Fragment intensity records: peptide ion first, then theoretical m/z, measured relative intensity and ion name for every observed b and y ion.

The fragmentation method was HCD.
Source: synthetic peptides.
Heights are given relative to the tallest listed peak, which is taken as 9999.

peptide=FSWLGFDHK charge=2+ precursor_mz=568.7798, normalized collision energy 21
• 147.113;1140 = y1+
• 235.108;2098 = b2+
• 284.172;1733 = y2+
• 399.199;460 = y3+
• 421.187;3276 = b3+
• 451.730;8666 = y7++
• 495.246;3369 = y8++
• 534.271;1803 = b4+
• 546.267;1387 = y4+
• 591.293;442 = b5+
• 603.289;9999 = y5+
• 716.373;4768 = y6+
• 853.388;886 = b7+
• 902.452;4130 = y7+
• 989.484;1380 = y8+
• 990.447;1495 = b8+

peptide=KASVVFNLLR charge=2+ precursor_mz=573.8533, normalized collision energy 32
• 175.119;1282 = y1+
• 200.139;1416 = b2+
• 287.171;404 = b3+
• 288.203;237 = y2+
• 381.237;57 = y6++
• 386.240;620 = b4+
• 401.287;221 = y3+
• 485.308;406 = b5+
• 515.330;828 = y4+
• 632.377;165 = b6+
• 662.398;4052 = y5+
• 746.420;176 = b7+
• 761.467;5746 = y6+
• 859.504;241 = b8+
• 860.535;2322 = y7+
• 947.567;9999 = y8+
• 972.588;146 = b9+
• 1018.604;7709 = y9+

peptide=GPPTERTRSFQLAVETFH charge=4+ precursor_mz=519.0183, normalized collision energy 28
• 155.081;1171 = b2+
• 156.077;3786 = y1+
• 303.145;770 = y2+
• 316.656;408 = y5++
• 352.174;48 = y6++
• 404.193;947 = y3+
• 419.883;1285 = b11+++
• 448.241;213 = b8++
• 457.577;111 = b12+++
• 481.256;76 = b13+++
• 514.279;81 = b14+++
• 531.283;53 = y13+++
• 533.235;1798 = y4+
• 565.291;228 = b10++
• 574.297;120 = y14+++
• 607.980;240 = y15+++
• 629.320;5522 = b11++
• 632.304;2546 = y5+
• 640.331;9999 = y16+++
• 672.681;120 = y17+++
• 685.862;3501 = b12++
• 703.341;809 = y6+
• 721.381;2807 = b13++
• 770.915;381 = b14++
• 816.425;139 = y7+
• 835.436;93 = b15++
• 860.942;78 = y14++

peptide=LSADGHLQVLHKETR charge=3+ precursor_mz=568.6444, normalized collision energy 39
• 175.119;6879 = y1+
• 201.123;5366 = b2+
• 276.167;9999 = y2+
• 335.685;3015 = y5++
• 405.209;3269 = y3+
• 533.304;8534 = y4+
• 562.333;3327 = y9++
• 581.268;2619 = b6+
• 630.862;3137 = y10++
• 659.373;964 = y11++
• 670.363;9647 = y5+
• 716.886;978 = y12++
• 783.447;7821 = y6+
• 882.516;5707 = y7+
• 921.479;1494 = b9+
• 1010.574;8808 = y8+
• 1123.658;7734 = y9+

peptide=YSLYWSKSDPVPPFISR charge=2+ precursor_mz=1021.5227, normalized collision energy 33
• 175.119;1570 = y1+
• 251.103;1071 = b2+
• 262.151;526 = y2+
• 364.187;1826 = b3+
• 375.235;600 = y3+
• 527.250;415 = b4+
• 619.356;872 = y5+
• 621.846;291 = y11++
• 713.329;443 = b5+
• 716.409;6742 = y6+
• 800.361;430 = b6+
• 912.530;9999 = y8+
• 1027.557;908 = y9+
• 1114.589;2048 = y10+
• 1130.515;557 = b9+
• 1242.684;897 = y11+
• 1329.716;1841 = y12+
• 1515.795;450 = y13+

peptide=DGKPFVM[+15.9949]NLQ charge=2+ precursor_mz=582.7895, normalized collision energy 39
• 147.076;9999 = y1+
• 173.056;305 = b2+
• 260.160;2143 = y2+
• 301.151;1148 = b3+
• 322.674;269 = b6++
• 374.203;94 = y3+
• 396.191;964 = b7++
• 398.203;481 = b4+
• 521.239;202 = y4+
• 545.272;1776 = b5+
• 644.340;4836 = b6+
• 791.376;1727 = b7+
• 864.428;123 = y7+
• 905.419;1888 = b8+
• 1018.503;137 = b9+

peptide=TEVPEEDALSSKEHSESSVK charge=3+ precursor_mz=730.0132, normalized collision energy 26
• 147.113;45 = y1+
• 231.098;4509 = b2+
• 330.166;1415 = b3+
• 333.213;22 = y3+
• 420.245;27 = y4+
• 602.794;75 = y11++
• 636.320;29 = y6+
• 694.854;130 = y13++
• 752.368;188 = y14++
• 773.379;86 = y7+
• 816.889;326 = y15++
• 881.411;435 = y16++
• 902.421;91 = y8+
• 929.937;9999 = y17++
• 979.471;1748 = y18++
• 1043.992;72 = y19++
• 1117.548;40 = y10+
• 1204.580;75 = y11+

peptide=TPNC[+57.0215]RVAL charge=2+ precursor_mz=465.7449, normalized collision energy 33
• 132.102;1174 = y1+
• 199.108;992 = b2+
• 203.139;842 = y2+
• 302.207;31 = y3+
• 309.673;16 = y5++
• 313.151;62 = b3+
• 315.145;674 = b5++
• 364.679;587 = b6++
• 366.695;106 = y6++
• 400.198;651 = b7++
• 415.221;9999 = y7++
• 458.309;592 = y4+
• 473.181;34 = b4+
• 618.339;2998 = y5+
• 629.282;457 = b5+
• 728.351;225 = b6+
• 732.382;7992 = y6+
• 799.388;282 = b7+
• 829.435;2355 = y7+

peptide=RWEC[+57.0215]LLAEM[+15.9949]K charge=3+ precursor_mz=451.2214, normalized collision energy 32
• 147.113;1356 = y1+
• 247.618;201 = y4++
• 294.148;3530 = y2+
• 304.160;411 = y5++
• 316.634;425 = b4++
• 343.188;879 = b2+
• 373.176;75 = b5++
• 423.191;1072 = y3+
• 472.230;4792 = b3+
• 494.228;7001 = y4+
• 607.312;3925 = y5+
• 632.261;9999 = b4+
• 720.396;373 = y6+
• 745.345;5307 = b5+
• 858.429;425 = b6+

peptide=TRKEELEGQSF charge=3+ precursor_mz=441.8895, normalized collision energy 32
• 166.086;9999 = y1+
• 253.118;3095 = y2+
• 258.150;904 = b4++
• 258.156;904 = b2+
• 322.672;398 = b5++
• 379.214;1102 = b6++
• 386.251;322 = b3+
• 443.735;1539 = b7++
• 472.246;1755 = b8++
• 515.294;931 = b4+
• 536.275;1034 = b9++
• 644.336;2175 = b5+
• 757.420;1249 = b6+
• 886.463;1556 = b7+
• 943.484;1081 = b8+